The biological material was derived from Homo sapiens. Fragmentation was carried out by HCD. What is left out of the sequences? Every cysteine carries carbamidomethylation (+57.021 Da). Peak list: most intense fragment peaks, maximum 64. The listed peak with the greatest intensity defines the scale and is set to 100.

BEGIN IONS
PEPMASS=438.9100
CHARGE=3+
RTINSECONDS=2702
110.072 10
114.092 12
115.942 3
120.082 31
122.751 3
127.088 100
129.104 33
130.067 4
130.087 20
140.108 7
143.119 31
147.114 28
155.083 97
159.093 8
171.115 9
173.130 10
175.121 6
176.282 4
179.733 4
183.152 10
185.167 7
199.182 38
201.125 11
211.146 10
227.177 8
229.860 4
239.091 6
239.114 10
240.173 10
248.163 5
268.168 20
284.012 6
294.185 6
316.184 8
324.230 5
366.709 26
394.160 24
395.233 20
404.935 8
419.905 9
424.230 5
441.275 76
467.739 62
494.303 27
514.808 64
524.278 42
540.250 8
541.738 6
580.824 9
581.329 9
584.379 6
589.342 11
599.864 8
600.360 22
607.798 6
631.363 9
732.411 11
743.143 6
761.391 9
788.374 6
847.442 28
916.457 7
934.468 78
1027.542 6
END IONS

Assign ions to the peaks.
110.072  immonium H
120.082  immonium F
127.088  a2+
129.104  y1-H2O+
130.087  y1-NH3+
147.114  y1+
155.083  b2+
173.130  internal LS-CO
183.152  internal PL-CO
199.182  internal LL-CO
201.125  internal LS
211.146  internal PL
227.177  internal LL
239.114  internal TH
240.173  a3+
268.168  b3+
294.185  y2+
316.184  y5++
324.230  internal PLL
366.709  y6++
395.233  y3+
419.905  y11+++
467.739  y8++
494.303  y4+
524.278  y9++
580.824  y10++
581.329  y10++ isotope
631.363  y5+
732.411  y6+
847.442  y7+
916.457  y8-H2O+
934.468  y8+

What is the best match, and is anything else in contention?
GPLLSDTHVTFK, very strong